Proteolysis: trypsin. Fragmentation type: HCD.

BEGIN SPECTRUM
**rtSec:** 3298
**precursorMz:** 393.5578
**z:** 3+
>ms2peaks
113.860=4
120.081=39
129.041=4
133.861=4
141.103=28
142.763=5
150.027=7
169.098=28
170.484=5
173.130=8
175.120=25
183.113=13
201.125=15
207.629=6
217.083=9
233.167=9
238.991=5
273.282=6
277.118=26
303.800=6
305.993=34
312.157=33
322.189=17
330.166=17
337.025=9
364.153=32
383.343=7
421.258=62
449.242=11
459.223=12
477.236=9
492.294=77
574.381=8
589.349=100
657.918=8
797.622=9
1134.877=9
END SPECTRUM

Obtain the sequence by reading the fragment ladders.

In neutral form, the 3+ precursor at m/z 393.5578 has a mass of 1177.652 Da.

The y ladder begins at 19.018 (water plus a proton) and is read from the C-terminus:
y1 175.120: +156.102 = R
y2 322.189: +147.069 = F
y3 421.258: +99.069 = V
y4 492.294: +71.036 = A
y5 589.349: +97.055 = P
Delta (MH+ - last y): 589.31 = unidentified residues

Here is the b series, read from the N-terminus and starting from a proton (1.007):
b2 201.125: +200.118 = a gap that fits L/I + S, or T + V (order open)
b3 330.166: +129.041 = E
b4 477.236: +147.070 = F

b 477.236 plus y 589.349 differs from the neutral mass plus two protons by 113.08 = L/I

So far the sequence reads <gap 200.118>EFLPAVFR, with masses in place of the unread parts. Leu and Ile weigh the same, so both are written L.

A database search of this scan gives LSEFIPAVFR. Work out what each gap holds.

200.118 = LS (calculated 200.116)
The whole peptide comes to 1177.650 Da, against 1177.652 measured.

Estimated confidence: 0.99
Fragment ions:
589.349,y5
492.294,y4
421.258,y3
120.081,immonium F
312.157,b3-H2O
364.153,int(SEF)
141.103,int(PA-CO)
169.098,int(PA)
277.118,int(EF)
175.120,y1
330.166,b3
322.189,y2
201.125,b2
183.113,b2-H2O
459.223,b4-H2O
449.242,a4
477.236,b4
217.083,int(SE)
173.130,a2